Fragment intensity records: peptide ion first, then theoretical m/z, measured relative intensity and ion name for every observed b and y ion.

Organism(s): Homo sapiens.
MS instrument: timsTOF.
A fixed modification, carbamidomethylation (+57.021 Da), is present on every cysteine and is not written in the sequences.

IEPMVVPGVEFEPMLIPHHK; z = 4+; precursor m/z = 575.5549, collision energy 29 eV
284.172=100.0 "y2"
340.187=72.0 "b3"
471.227=66.7 "b4"
486.776=44.7 "y8++"
518.283=25.0 "y4"
570.296=48.5 "b5"
631.367=50.0 "y5"
669.364=50.8 "b6"
738.887=43.9 "y12++"
744.452=40.2 "y6"
815.924=50.0 "y14++"
875.492=48.5 "y7"
972.545=23.5 "y8"

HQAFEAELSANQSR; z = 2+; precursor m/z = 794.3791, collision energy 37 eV
266.125=97.9 "b2"
337.162=55.9 "b3"
484.230=60.2 "b4"
575.290=92.5 "y5"
613.273=83.9 "b5"
662.322=66.7 "y6"
684.310=69.9 "b6"
775.406=59.1 "y7"
813.353=76.4 "b7"
904.448=58.1 "y8"
926.437=92.5 "b8"
975.485=55.9 "y9"
1104.528=93.6 "y10"
1251.596=72.0 "y11"
1322.634=58.1 "y12"
1450.692=100.0 "y13"

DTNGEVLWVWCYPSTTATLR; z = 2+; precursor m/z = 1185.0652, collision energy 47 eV
288.203=28.0 "y2"
460.288=48.0 "y4"
517.189=24.0 "b5"
616.257=75.2 "b6"
662.383=80.0 "y6"
729.341=100.0 "b7"
749.415=27.2 "y7"
846.468=64.8 "y8"
915.421=96.0 "b8"
1009.531=48.0 "y9"
1014.489=40.0 "b9"
1169.562=36.0 "y10"
1200.568=59.2 "b10"
1355.641=41.6 "y11"
1360.599=51.2 "b11"
1454.710=74.4 "y12"
1523.662=31.2 "b12"
1640.789=26.4 "y13"

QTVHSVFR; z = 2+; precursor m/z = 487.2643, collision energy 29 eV
230.114=16.7 "b2"
322.187=17.7 "y2"
421.256=17.3 "y3"
466.241=15.5 "b4"
508.288=100.0 "y4"
645.347=45.0 "y5"
652.341=19.5 "b6"
744.415=84.1 "y6"
799.410=10.4 "b7"
845.463=17.5 "y7"